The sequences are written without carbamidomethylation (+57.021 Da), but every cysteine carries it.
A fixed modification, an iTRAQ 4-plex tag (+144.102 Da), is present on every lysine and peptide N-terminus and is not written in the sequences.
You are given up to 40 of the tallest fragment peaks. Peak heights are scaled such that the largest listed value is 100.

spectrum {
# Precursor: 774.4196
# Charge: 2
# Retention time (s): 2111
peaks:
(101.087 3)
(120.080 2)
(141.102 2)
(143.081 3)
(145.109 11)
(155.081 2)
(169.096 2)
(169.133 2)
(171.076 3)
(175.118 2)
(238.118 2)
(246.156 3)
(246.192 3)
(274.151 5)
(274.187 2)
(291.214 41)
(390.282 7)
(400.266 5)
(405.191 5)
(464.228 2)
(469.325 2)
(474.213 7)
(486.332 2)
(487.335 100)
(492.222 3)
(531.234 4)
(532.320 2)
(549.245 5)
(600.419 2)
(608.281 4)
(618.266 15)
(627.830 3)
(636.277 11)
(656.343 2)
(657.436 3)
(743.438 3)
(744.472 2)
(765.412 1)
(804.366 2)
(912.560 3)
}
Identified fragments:
m/z 291.214: y1
m/z 390.282: y2
m/z 487.335: y3
m/z 600.419: y4
m/z 657.436: y5
m/z 744.472: y6
m/z 912.560: y8
m/z 274.151: b1
m/z 405.191: b2
m/z 492.222: b3
m/z 549.245: b4
m/z 636.277: b5
m/z 804.366: b7
m/z 274.187: y1-NH3
m/z 469.325: y3-H2O
m/z 474.213: b3-H2O
m/z 531.234: b4-H2O
m/z 618.266: b5-H2O
m/z 246.156: a1
m/z 464.228: a3
m/z 608.281: a5
m/z 765.412: p-H2O++
m/z 141.102: int(PA-CO)
m/z 169.096: int(PA)
m/z 145.109: intact tag
First choice: EMSGSPASGIPVK (prob. 99%)
Modified residues: only the fixed ones
Error: -1.4 ppm
Bonds covered: 11 of 12
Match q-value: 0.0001
Measured neutral mass: 1546.825 Da

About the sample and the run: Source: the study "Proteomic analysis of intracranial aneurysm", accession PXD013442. Sampled organism(s): Homo sapiens. Sample details: material: brain vessel tissue; groups in itraq mix: control and three intracranial aneurysm subgroups (pooled). The proteins had been digested by trypsin. MS2 spectra: HCD, acquired on LTQ Orbitrap.